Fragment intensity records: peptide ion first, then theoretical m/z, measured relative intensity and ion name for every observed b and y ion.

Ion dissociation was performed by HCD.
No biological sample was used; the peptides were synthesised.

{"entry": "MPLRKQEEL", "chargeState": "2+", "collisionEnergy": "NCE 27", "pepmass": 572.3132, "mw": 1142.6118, "msms": {"132.102": [51, "y1"], "229.101": [19, "b2"], "261.145": [35, "y2"], "342.185": [52, "b3"], "377.723": [28, "b6^2"], "390.187": [29, "y3"], "442.245": [170, "b7^2"], "458.267": [17, "y7^2"], "498.286": [114, "b4"], "506.766": [999, "b8^2"], "518.246": [29, "y4"], "626.381": [106, "b5"], "646.341": [42, "y5"], "754.439": [134, "b6"], "802.442": [90, "y6"], "883.482": [126, "b7"], "915.526": [129, "y7"], "1012.579": [338, "y8"]}}

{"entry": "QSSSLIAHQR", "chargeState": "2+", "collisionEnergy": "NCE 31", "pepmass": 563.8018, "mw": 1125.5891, "msms": {"175.119": [155, "y1"], "216.098": [131, "b2"], "303.130": [24, "b3"], "303.178": [175, "y2"], "312.682": [85, "y5^2"], "369.224": [35, "y6^2"], "412.741": [64, "y7^2"], "440.236": [374, "y3"], "456.257": [40, "y8^2"], "499.773": [84, "y9^2"], "511.274": [999, "y4"], "624.358": [769, "y5"], "737.442": [205, "y6"], "824.474": [328, "y7"], "911.506": [391, "y8"], "998.538": [200, "y9"]}}

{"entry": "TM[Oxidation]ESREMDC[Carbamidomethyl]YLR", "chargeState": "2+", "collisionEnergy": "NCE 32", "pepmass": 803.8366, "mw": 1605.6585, "msms": {"175.119": [489, "y1"], "249.090": [68, "b2"], "288.203": [44, "y2"], "498.692": [41, "b8^2"], "571.758": [57, "y8^2"], "611.297": [999, "y4"], "615.274": [658, "y9^2"], "679.795": [41, "y10^2"], "726.324": [159, "y5"], "750.309": [373, "b6"], "857.364": [157, "y6"], "986.407": [154, "y7"], "996.376": [224, "b8"]}}

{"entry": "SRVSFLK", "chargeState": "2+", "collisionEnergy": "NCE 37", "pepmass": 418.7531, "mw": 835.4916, "msms": {"147.113": [459, "y1"], "215.624": [25, "b4^2"], "244.140": [143, "b2"], "260.197": [88, "y2"], "289.158": [3, "b5^2"], "343.209": [63, "b3"], "407.265": [11, "y3"], "430.241": [568, "b4"], "494.297": [23, "y4"], "577.309": [999, "b5"], "593.366": [26, "y5"], "690.393": [124, "b6"]}}

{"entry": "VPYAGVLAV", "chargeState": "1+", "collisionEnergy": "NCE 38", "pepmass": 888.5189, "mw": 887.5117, "msms": {"118.086": [10, "y1"], "189.123": [48, "y2"], "197.128": [473, "b2"], "302.207": [17, "y3"], "360.192": [239, "b3"], "431.229": [249, "b4"], "488.250": [999, "b5"], "587.319": [171, "b6"], "700.403": [22, "b7"], "771.440": [10, "b8"], "789.451": [9, "y8"]}}

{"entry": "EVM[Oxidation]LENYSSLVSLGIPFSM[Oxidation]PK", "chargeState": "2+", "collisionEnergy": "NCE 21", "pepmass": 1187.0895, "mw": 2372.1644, "msms": {"244.166": [82, "y2"], "376.154": [39, "b3"], "391.201": [22, "y3"], "478.233": [51, "y4"], "489.238": [13, "b4"], "618.280": [60, "b5"], "722.354": [999, "y6"], "732.323": [18, "b6"], "835.438": [81, "y7"], "892.460": [430, "y8"], "895.387": [135, "b7"], "982.419": [67, "b8"], "1005.544": [103, "y9"], "1073.034": [42, "y19^2"], "1092.576": [500, "y10"], "1191.644": [188, "y11"], "1281.603": [231, "b11"], "1304.728": [67, "y12"], "1368.635": [43, "b12"], "1391.760": [90, "y13"], "1478.792": [192, "y14"], "1481.719": [95, "b13"], "1538.741": [78, "b14"], "1641.856": [65, "y15"], "1651.825": [235, "b15"], "1755.899": [70, "y16"]}}

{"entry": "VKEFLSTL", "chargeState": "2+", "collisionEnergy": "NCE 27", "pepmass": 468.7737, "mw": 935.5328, "msms": {"132.102": [999, "y1"], "228.171": [233, "b2"], "233.150": [890, "y2"], "309.186": [27, "b5^2"], "320.182": [209, "y3"], "357.213": [109, "b3"], "403.226": [26, "b7^2"], "433.266": [40, "y4"], "504.282": [147, "b4"], "617.366": [515, "b5"], "704.398": [326, "b6"], "805.445": [425, "b7"], "837.472": [299, "y7"]}}

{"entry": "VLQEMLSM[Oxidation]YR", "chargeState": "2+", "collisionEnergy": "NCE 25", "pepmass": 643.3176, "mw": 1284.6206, "msms": {"175.119": [79, "y1"], "213.160": [444, "b2"], "338.182": [155, "y2"], "341.218": [363, "b3"], "408.691": [62, "y6^2"], "470.261": [220, "b4"], "485.218": [192, "y3"], "537.241": [694, "y8^2"], "572.250": [999, "y4"], "593.783": [211, "y9^2"], "601.301": [178, "b5"], "685.334": [648, "y5"], "714.385": [125, "b6"], "801.417": [19, "b7"], "816.374": [580, "y6"], "945.417": [918, "y7"], "948.453": [26, "b8"], "1073.475": [656, "y8"], "1111.516": [19, "b9"], "1186.559": [47, "y9"]}}

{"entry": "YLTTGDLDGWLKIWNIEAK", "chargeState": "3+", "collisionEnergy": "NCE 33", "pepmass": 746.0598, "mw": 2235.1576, "msms": {"147.113": [184, "y1"], "218.150": [394, "y2"], "277.155": [594, "b2"], "347.193": [167, "y3"], "378.202": [107, "b3"], "460.277": [82, "y4"], "574.320": [216, "y5"], "679.385": [228, "y11^2"], "736.898": [127, "y12^2"], "760.399": [499, "y6"], "793.440": [250, "y13^2"], "850.954": [92, "y14^2"], "873.483": [355, "y7"], "879.465": [511, "y15^2"], "929.989": [427, "y16^2"], "980.512": [999, "y17^2"], "1001.578": [429, "y8"], "1037.054": [108, "y18^2"], "1114.662": [323, "y9"], "1300.741": [56, "y10"], "1357.763": [183, "y11"], "1472.790": [91, "y12"]}}